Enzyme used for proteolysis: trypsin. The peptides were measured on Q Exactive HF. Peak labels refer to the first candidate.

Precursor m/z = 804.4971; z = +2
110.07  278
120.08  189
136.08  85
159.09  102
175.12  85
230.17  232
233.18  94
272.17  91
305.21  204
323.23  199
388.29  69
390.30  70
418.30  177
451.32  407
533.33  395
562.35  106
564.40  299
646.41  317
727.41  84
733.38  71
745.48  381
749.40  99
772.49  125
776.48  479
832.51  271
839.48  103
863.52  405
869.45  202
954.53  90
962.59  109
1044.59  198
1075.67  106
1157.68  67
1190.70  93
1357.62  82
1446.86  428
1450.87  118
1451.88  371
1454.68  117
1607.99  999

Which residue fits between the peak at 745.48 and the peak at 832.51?
The match is serine (S): gap 87.03, residue mass 87.03.

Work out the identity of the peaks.
  305.21 tag ion
  390.30 a1
  418.30 b1
  451.32 y1
  533.33 b2
  564.40 y2
  646.41 b3
  745.48 b4
  776.48 y4
  832.51 b5
  863.52 y5
  962.59 y6
  1044.59 b7
  1075.67 y7
  1157.68 b8
  1190.70 y8
  1607.99 precursor

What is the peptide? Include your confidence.
(tmtpro)-LDLVSPDLK(tmtpro) 0.99

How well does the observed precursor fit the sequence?
Since the calculated m/z is 804.4968, the error works out to +0.3 ppm.

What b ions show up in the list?
b1, b2, b3, b4, b5, b7 and b8.

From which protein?
Microtubule-actin crosslinking factor 1 (Macf1, M9MMM9), residues 2584 to 2592.